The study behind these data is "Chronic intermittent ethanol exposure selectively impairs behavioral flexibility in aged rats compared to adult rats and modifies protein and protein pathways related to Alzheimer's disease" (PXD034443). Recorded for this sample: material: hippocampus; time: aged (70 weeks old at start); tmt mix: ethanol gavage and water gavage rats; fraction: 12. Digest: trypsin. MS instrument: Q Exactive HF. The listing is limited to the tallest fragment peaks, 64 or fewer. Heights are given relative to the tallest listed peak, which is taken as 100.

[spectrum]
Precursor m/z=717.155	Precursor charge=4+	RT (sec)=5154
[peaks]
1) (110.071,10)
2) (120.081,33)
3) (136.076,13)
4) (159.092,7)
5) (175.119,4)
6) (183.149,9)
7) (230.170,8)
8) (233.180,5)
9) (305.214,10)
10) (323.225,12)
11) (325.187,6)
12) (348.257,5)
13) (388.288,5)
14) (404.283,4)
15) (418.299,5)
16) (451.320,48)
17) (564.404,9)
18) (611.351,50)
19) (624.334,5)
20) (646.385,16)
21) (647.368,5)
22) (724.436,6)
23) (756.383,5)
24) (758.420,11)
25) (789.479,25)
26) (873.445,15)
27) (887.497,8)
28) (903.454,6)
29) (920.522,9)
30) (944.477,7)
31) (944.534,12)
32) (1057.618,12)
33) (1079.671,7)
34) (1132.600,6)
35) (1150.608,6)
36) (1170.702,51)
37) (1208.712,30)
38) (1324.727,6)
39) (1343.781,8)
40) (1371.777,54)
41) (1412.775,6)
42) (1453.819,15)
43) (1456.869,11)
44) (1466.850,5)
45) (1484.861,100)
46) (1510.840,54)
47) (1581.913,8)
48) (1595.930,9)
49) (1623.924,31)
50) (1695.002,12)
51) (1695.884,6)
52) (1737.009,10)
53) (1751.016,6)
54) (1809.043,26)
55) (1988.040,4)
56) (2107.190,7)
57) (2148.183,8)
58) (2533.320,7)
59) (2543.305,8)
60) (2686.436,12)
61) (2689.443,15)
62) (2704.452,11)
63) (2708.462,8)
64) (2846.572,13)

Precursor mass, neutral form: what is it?
The value is 2864.591 Da, the product of (m/z − 1.00728) and 4.

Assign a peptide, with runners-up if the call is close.
[TMTpro]-NLDK[TMTpro]EYLPIGGLADFC[Carbamidomethyl]K[TMTpro] [0.99]

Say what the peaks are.
1484.86 b(7), 1371.78 b(6), 611.35 y(2), 451.32 y(1), 120.08 immonium F, 1208.71 b(5), 1809.04 b(11), 873.45 y(4), 136.08 immonium Y, 1695.00 b(9), 1456.87 a(7), 758.42 y(3), 305.21 cleaved tag, 1343.78 a(6), 1581.91 b(8), 1079.67 b(4), 944.48 y(5), 325.19 internal PIGG, 647.37 b(3), 1466.85 b(7)-H2O

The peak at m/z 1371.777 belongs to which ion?
m/z 1371.777, ion b(6), the first 6 residues (NLDKEY), charge 1+.

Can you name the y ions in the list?
y1, y2, y3, y4 and y5.